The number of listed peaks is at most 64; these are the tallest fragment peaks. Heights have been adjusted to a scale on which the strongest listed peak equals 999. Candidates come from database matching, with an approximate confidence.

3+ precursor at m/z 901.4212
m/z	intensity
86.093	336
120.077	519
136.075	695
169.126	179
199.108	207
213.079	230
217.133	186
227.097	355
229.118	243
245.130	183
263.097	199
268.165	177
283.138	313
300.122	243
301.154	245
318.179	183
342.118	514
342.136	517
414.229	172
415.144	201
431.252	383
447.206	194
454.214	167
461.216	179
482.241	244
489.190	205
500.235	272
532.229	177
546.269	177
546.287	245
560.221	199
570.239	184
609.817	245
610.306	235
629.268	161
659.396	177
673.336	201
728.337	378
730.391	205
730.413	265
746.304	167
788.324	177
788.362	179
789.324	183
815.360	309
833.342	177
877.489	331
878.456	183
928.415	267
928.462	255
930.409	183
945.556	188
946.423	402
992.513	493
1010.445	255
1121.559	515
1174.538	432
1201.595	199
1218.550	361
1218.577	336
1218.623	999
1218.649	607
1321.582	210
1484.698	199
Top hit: LMSDPDSSIIDFYPEDFAIDLNGK
Estimated confidence: very strong
Runners-up: none
Modified residues: none | Theoretical neutral mass: 2701.2469 Da | Backbone bonds with an ion: 13 of 23 | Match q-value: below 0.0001 | Protein match: 5'-3' exoribonuclease 2 (XRN2, Q9H0D6) | Taxon: Homo sapiens | Measured neutral mass: 2701.242 Da | Order not shown by the fragments: L1-M2, S3-S7, I10-D11, A18-I19, D20-L21, N22-K24
Explained peaks:
86.093: immonium L/I
136.075: immonium Y
217.133: a2+
245.130: b2+
300.122: int. SDP
301.154: y3-NH3+
318.179: y3+
414.229: y4-NH3+
500.235: int. PDSSI
546.287: y5+
730.413: y7+
746.304: b7+
833.342: b8+
877.489: y8+
928.415: b9-H2O+
946.423: b9+
992.513: y9+
1121.559: y10+
1174.538: b11+
1201.595: y11-NH3+
1218.577: y11+
1321.582: b12+

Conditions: The sample was prepared from Homo sapiens. Experimental condition: material: induced pluripotent stem cells; strain: 32R1-P32. The digest was prepared with trypsin. The data come from TripleTOF 5600.